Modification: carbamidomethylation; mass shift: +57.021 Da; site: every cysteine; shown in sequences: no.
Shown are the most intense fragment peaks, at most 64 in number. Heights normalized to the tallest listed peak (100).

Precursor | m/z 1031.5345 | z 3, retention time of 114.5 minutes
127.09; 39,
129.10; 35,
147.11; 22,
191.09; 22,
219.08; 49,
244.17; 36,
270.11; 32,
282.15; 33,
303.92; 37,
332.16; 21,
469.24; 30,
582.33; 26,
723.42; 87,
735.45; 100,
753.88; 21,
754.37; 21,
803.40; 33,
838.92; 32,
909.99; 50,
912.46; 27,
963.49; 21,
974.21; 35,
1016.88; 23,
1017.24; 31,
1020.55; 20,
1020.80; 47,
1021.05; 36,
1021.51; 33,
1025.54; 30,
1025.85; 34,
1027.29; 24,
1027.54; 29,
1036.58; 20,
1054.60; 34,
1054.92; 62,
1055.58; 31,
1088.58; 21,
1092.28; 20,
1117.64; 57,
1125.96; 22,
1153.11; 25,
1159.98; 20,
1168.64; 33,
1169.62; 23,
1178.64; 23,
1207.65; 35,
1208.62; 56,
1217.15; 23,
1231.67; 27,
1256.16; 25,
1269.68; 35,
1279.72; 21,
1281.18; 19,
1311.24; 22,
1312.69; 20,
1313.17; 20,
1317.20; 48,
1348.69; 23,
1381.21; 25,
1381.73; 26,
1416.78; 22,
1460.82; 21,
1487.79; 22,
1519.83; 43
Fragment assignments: y21-17^2 (1208.62), b2 (219.08), y4^2 (244.17), precursor-17^3 (1025.85), precursor-18^3 (1025.54), y10^2 (582.33), y20^2 (1153.11), y24^2 (1381.21), y21^2 (1217.15), a2 (191.09), b3 (332.16), y19^2 (1088.58), y22^2 (1281.18)
Best hit: SMLEAQQEALEELKLESAELYAEAIKR
Certainty: 0.90
Elemental formula: C134H222N34O47S | Precursor error: +2.2 ppm | Share of listed intensity explained: 19% | Cleavages seen: 8 of 26 | Protein match: Large ribosomal subunit protein mL40 (Mrpl40, Q9Z2Q5)

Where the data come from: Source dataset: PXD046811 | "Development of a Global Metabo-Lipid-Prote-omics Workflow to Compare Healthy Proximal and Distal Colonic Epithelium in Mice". Species sampled: Mus musculus. The digestion used trypsin. Spectra from Q Exactive HF-X, fragmentation method HCD.